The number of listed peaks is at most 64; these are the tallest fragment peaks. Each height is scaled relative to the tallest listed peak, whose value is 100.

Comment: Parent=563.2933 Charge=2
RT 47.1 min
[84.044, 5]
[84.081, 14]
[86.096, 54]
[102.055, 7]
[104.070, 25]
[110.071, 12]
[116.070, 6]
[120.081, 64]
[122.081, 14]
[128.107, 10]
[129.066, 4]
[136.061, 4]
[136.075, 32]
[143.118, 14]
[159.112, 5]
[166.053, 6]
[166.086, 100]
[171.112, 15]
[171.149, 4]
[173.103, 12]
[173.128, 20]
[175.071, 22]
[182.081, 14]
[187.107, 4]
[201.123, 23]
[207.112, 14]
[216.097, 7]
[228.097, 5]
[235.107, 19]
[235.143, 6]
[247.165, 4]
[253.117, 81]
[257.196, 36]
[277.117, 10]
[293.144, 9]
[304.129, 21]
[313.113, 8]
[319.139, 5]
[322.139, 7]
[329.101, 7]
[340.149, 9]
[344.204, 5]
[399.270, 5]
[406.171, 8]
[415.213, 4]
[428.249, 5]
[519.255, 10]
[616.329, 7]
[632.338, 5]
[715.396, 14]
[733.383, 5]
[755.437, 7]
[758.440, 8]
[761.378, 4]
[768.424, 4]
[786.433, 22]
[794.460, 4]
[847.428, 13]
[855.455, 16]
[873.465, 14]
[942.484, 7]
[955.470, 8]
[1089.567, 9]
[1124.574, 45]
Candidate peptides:
1. VAKESSLASSF: 0.99
Modified residues: none | Chemical formula: C49H80N12O18 | Theoretical neutral mass: 1124.5714 Da | Intensity explained: 58% | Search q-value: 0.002 | Source protein: AP-4 complex subunit epsilon-1 (AP4E1, Q9UPM8) | Protein positions: 896-906 | Observed mass: 1124.572 Da | Order taken from the database: V1-A2, K3-E4, S5-L7
Labelled peaks: 166.086 [y1] | 253.117 [y2] | 340.149 [y3] | 955.470 [y9] | 171.112 [b2] | 428.249 [b4] | 715.396 [b7] | 786.433 [b8] | 873.465 [b9] | 235.107 [y2-H2O] | 322.139 [y3-H2O] | 293.144 [b6-NH3 2+] | 768.424 [b8-H2O] | 855.455 [b9-H2O] | 942.484 [b10-H2O] | 143.118 [a2] | 758.440 [a8] | 173.128 [internal-SL-CO] | 175.071 [internal-SS] | 201.123 [internal-SL] | 84.044 [E-H2O immonium] | 84.081 [K-NH3 immonium] | 86.096 [L/I immonium] | 102.055 [E immonium] | 120.081 [F immonium]

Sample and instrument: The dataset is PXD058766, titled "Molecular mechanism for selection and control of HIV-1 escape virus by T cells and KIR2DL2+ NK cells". The study's record names Homo sapiens and Human immunodeficiency virus 1. Sample conditions: strain: CD4.221-C*12:02; material: B lymphoblastoid cells; treatment: HIV-1 NL4-3 infection; genotype: virus wild type; time: 3 days post infection; extract: HLA class I peptides (W6/32 immunoprecipitation); fraction: even fraction pool. The peptides were analyzed without enzymatic digestion. Spectra from Q Exactive HF.